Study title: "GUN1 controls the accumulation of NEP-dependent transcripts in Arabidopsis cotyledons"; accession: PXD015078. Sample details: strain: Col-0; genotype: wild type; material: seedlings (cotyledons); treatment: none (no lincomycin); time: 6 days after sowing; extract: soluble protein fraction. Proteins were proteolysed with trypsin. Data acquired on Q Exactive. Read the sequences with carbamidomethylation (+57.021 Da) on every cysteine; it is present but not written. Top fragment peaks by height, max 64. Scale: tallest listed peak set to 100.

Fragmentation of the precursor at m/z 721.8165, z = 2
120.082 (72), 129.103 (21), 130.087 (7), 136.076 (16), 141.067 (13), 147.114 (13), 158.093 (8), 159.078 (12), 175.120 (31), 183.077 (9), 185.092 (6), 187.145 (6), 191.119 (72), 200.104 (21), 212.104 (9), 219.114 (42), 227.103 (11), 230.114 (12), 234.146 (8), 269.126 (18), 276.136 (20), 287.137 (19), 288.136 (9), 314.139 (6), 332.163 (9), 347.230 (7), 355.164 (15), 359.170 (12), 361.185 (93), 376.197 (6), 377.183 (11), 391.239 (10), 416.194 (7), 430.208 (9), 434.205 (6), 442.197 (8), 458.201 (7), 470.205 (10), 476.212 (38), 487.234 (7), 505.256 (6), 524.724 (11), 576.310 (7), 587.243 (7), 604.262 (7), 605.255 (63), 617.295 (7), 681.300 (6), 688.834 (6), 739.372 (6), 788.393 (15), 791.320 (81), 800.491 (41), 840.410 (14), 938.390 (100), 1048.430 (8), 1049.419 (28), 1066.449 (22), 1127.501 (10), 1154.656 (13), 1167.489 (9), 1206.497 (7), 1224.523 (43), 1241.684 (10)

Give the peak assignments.
175.12 = y1, 361.19 = y3, 476.21 = y4, 605.26 = y5, 791.32 = y7, 938.39 = y8, 1066.45 = y9, 1167.49 = y10, 1224.52 = y11, 219.11 = b2, 276.14 = b3, 377.18 = b4, 158.09 = y1-NH3, 287.14 = y2-NH3, 458.20 = y4-H2O, 587.24 = y5-H2O, 1048.43 = y9-H2O, 1049.42 = y9-NH3, 524.72 = y9-H2O^2, 359.17 = b4-H2O, 487.23 = b5-H2O, 191.12 = a2, 141.07 = int. GT-H2O, 159.08 = int. GT, 212.10 = int. TQ-H2O, 230.11 = int. TQ, 434.21 = int. FGTQ, 120.08 = immonium F

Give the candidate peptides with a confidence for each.
1. AFGTQFADEN(+0.98)GER (confident)

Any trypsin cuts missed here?
None present.